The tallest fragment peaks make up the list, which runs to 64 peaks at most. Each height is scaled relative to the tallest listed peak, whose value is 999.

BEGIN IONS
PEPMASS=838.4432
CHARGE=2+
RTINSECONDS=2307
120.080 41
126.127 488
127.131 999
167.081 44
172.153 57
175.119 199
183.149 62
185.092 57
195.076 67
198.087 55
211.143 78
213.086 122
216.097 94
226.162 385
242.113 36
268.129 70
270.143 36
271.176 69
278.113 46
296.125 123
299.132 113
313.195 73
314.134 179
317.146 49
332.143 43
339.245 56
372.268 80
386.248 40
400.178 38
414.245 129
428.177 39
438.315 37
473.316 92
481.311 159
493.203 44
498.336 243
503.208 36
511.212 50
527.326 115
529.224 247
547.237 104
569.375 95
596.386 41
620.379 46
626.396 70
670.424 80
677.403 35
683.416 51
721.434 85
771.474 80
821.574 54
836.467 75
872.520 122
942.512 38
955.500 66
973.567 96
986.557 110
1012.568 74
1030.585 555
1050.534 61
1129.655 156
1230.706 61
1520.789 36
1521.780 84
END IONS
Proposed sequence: [Acetyl]-STTNTVGTTTTAPLLR (near certain)
Modifications: acetylation on the N-terminus
Elemental formula: C70H122N20O27
Error: -4.2 ppm
Backbone bonds with an ion: 11 of 15
Taxon: Actinosynnema pretiosum
Observed mass: 1674.872 Da
Order taken from the database: S1-T3, P13-L15
Explained peaks: {"y1": 175.12, "b2-H2O": 213.09, "int(TAP)": 270.14, "y2-NH3": 271.18, "int(TTN-H2O)": 299.13, "b3-H2O": 314.13, "int(TTN)": 317.15, "b3": 332.14, "b4-H2O": 428.18, "y4-NH3": 481.31, "y4": 498.34, "b5-H2O": 529.22, "b5": 547.24, "y5": 569.38, "y6": 670.42, "y7": 771.47, "y8": 872.52, "y9": 973.57, "y10-H2O": 1012.57, "y10": 1030.59, "y11": 1129.66, "y12": 1230.71}

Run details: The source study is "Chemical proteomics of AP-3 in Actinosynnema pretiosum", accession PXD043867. Species: Actinosynnema pretiosum. The study asks which proteins of the ansamitocin P-3 (AP-3) producer Actinosynnema pretiosum bind its own product. Cell lysates were photo-crosslinked with an AP-3-derived diazirine-alkyne probe (QG-YNE) or a control probe lacking AP-3 (dead-YNE), enriched on streptavidin, and compared by TMT 2-plex in three assays with different UV exposure times. Mycelial lysate incubated with probe, UV 365 nm crosslinking, click to biotin-azide, streptavidin enrichment, on-bead trypsin digestion, TMT 126 (dead-YNE) / 127 (QG-YNE) labelling; nanoLC PepMap C18, Orbitrap Fusion Lumos. Sample conditions: strain: ATCC 31280; material: mycelium cell lysate; genotype: wild type; extract: photoaffinity probe pull-down, streptavidin enrichment; tmt mix: dead-YNE control probe (126) and QG-YNE AP-3 probe (127). Digestion protease: trypsin. Instrument: Orbitrap Fusion Lumos, HCD.